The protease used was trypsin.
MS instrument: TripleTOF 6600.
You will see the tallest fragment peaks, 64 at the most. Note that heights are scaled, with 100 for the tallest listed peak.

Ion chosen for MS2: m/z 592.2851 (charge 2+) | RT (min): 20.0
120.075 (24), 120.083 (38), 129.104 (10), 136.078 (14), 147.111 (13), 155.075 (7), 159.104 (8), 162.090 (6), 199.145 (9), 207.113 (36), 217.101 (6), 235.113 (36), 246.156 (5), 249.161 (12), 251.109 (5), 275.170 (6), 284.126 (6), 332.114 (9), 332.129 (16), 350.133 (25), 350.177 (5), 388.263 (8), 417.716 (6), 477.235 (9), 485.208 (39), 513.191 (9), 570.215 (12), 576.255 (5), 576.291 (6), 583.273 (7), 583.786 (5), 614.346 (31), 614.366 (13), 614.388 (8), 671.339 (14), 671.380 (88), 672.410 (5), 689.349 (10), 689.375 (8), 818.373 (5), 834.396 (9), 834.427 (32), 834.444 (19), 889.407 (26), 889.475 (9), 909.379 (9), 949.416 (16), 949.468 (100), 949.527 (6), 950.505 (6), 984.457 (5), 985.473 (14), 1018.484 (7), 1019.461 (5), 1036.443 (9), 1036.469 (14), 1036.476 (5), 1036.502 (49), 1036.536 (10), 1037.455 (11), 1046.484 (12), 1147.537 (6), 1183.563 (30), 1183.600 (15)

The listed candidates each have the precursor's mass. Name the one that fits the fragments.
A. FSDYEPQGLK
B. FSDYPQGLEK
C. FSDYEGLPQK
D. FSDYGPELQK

The answer is FSDYGPELQK, option D.

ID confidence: 99%
Fragment matches: 147.111 = y1+; 275.170 = y2+; 388.263 = y3+; 614.346 = y5+; 671.380 = y6+; 834.444 = y7+; 417.716 = y7++; 949.468 = y8+; 1036.502 = y9+; 235.113 = b2+; 350.133 = b3+; 513.191 = b4+; 570.215 = b5+; 909.379 = b8+; 1037.455 = b9+; 129.104 = y1-H2O+; 1018.484 = y9-H2O+; 217.101 = b2-H2O+; 332.129 = b3-H2O+; 1019.461 = b9-H2O+; 207.113 = a2+; 485.208 = a4+; 583.273 = precursor-H2O++; 583.786 = precursor-NH3++; 1183.563 = precursor+; 284.126 = int. GPE; 120.083 = F immonium; 136.078 = Y immonium